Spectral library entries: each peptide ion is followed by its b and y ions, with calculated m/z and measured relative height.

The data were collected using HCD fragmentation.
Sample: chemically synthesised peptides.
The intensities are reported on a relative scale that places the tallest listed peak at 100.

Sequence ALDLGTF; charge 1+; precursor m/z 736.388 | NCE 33
166.086	6	y1
185.128	17	b2
267.134	8	y2
300.155	100	b3
324.155	2	y3
413.239	3	b4
437.239	2	y4
470.261	5	b5
571.309	4	b6

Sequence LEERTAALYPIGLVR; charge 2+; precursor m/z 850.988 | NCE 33
175.119	23	y1
243.134	6	b2
274.187	2	y2
444.293	3	y4
524.277	3	b9(2+)
528.278	8	b4
572.803	2	b10(2+)
629.325	2	b5
654.430	18	y6
657.856	3	b12(2+)
665.404	23	y12(2+)
700.362	1	b6
729.925	100	y13(2+)
771.400	3	b7
794.446	2	y14(2+)
817.493	15	y7
884.484	11	b8
930.577	11	y8
1001.614	12	y9
1047.547	21	b9
1072.651	12	y10
1173.699	17	y11
1257.684	4	b11
1314.705	6	b12
1427.789	4	b13
1526.858	5	b14

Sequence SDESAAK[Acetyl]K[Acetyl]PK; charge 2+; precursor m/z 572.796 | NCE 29
147.113	30	y1
203.066	67	b2
244.166	31	y2
328.211	17	y5(2+)
332.109	33	b3
363.729	6	y6(2+)
414.271	44	y3
419.141	5	b4
584.377	68	y4
655.414	100	y5
726.451	59	y6
813.483	66	y7
942.525	19	y8

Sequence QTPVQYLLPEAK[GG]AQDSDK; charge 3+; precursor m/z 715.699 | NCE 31
147.113	4	y1
230.114	17	b2
262.140	1	y2
349.172	8	y3
426.235	3	b4
453.220	3	y7(2+)
464.199	7	y4
488.738	5	y8(2+)
553.260	2	y9(2+)
554.293	5	b5
592.257	7	y5
601.786	100	y10(2+)
658.328	14	y11(2+)
663.294	21	y6
717.357	9	b6
796.402	4	y13(2+)
830.441	6	b7
860.431	3	y14(2+)
905.432	12	y7
943.525	4	b8
958.492	8	y16(2+)
976.469	15	y8
1105.512	8	y9
1202.565	72	y10
1315.649	11	y11
1428.733	3	y12